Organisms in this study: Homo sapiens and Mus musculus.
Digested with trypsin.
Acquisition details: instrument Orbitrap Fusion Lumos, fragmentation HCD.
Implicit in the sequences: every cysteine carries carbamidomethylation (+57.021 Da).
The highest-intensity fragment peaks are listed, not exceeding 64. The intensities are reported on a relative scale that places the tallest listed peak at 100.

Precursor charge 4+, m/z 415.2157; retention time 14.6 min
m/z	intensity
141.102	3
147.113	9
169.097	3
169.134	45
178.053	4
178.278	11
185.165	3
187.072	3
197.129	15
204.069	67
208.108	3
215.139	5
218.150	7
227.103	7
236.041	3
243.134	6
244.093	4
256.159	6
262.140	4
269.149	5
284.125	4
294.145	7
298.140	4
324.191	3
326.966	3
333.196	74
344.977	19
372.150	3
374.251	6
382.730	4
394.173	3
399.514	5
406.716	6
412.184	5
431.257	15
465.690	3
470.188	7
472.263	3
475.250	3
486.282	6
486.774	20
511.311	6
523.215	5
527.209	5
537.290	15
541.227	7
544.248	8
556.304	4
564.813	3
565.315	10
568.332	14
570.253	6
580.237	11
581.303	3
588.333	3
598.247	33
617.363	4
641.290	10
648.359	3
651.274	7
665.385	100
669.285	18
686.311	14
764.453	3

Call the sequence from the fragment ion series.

The precursor sits at m/z 415.2157 with charge 4+, so the neutral mass is 1656.834 Da.

y ladder, starting at 19.018 for water plus a proton, read from the C-terminus:
y1 147.113: +128.095 = K
y3 374.251: +227.138 = a gap (could be A + R, or L/I + N, or Q + V, in either order)
y4 511.311: +137.060 = H
y5 568.332: +57.021 = G
y6 665.385: +97.053 = P
y7 764.453: +99.068 = V
Spacing between the final y ion and MH+: 893.39 = an unresolved gap

b series, read from the N-terminus, beginning at a proton (1.007):
b2 169.097: +168.090 = a gap (could be A + P, in either order)
b3 298.140: +129.043 = E
b 412.184: +114.044 = perhaps N, or G + G
b 541.227: +129.043 = E
b 598.247: +57.020 = G
b 669.285: +71.038 = A

From b 669.285, y 764.453 and the neutral mass: 225.11 = a gap (could be P + Q, in either order)

Sequence with mass gaps: <gap 168.090>E<gap 114.044>EGA<gap 225.11>VPGH<gap 227.138>K.

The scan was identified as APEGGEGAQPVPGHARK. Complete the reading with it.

168.090 Da is AP, whose residues add up to 168.090.
114.044 Da is GG, whose residues add up to 114.043.
225.11 Da is QP, whose residues add up to 225.111.
227.138 Da is AR, whose residues add up to 227.138.
Peptide mass: 1656.833 Da (calculated).

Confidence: secure, 98%
Peak labels:
147.113 y1
374.251 y3
511.311 y4
256.159 y4(2+)
568.332 y5
665.385 y6
333.196 y6(2+)
764.453 y7
382.730 y7(2+)
431.257 y8(2+)
169.097 b2
298.140 b3
412.184 b5
541.227 b6
598.247 b7
669.285 b8
648.359 y6-NH3
486.774 y9-NH3(2+)
394.173 b5-H2O
523.215 b6-H2O
580.237 b7-H2O
651.274 b8-H2O
141.102 a2
570.253 a7
641.290 a8
169.134 PV-CO internal
187.072 EG internal
197.129 PV internal
227.103 PE internal
244.093 EGG internal
284.125 PEG internal
470.188 PEGGE internal
527.209 PEGGEG internal